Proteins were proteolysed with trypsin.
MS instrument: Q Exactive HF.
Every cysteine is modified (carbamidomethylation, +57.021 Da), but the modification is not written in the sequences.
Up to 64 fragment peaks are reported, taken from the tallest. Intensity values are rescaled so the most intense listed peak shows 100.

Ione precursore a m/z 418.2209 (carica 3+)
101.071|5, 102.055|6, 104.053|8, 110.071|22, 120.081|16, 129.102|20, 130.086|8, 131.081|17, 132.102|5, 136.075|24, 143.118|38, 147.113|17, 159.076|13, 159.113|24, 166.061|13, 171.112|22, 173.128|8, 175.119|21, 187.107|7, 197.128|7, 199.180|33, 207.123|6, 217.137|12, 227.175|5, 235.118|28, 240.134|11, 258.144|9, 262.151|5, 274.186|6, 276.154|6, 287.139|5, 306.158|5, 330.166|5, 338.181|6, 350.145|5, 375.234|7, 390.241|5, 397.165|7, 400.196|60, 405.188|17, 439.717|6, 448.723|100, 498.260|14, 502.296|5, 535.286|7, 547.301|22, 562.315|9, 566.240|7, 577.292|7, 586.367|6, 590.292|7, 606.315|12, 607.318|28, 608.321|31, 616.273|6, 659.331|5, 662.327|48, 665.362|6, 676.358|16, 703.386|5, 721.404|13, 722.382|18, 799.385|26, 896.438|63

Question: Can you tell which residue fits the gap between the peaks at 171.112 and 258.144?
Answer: Gap 87.032: serine (S), residue mass 87.032.

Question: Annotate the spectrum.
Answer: 101.071 (Imm-Q), 104.053 (Imm-M), 110.071 (Imm-H), 131.081 (internal AS-28), 143.118 (a2), 159.076 (internal AS), 159.113 (internal SV-28), 171.112 (b2), 175.119 (y1), 187.107 (internal SV), 197.128 (internal VP), 207.123 (internal PH-28), 235.118 (internal PH), 240.134 (b3-18), 258.144 (b3), 306.158 (y2), 350.145 (internal PHD), 400.196 (y6^2), 439.717 (y7-18^2), 448.723 (y7^2), 498.260 (y8^2), 547.301 (y4), 577.292 (y10^2), 662.327 (y5), 799.385 (y6), 896.438 (y7)

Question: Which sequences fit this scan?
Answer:
- VASVPHDLQMR [0.99]

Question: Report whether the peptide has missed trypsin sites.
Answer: None were missed.

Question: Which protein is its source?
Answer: Malate synthase (LOC116307235, A0A6P8J861, Actinia tenebrosa), residues 139 to 149.

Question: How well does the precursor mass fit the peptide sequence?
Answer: The m/z should be 418.2204 in theory, so the error is +1.2 ppm.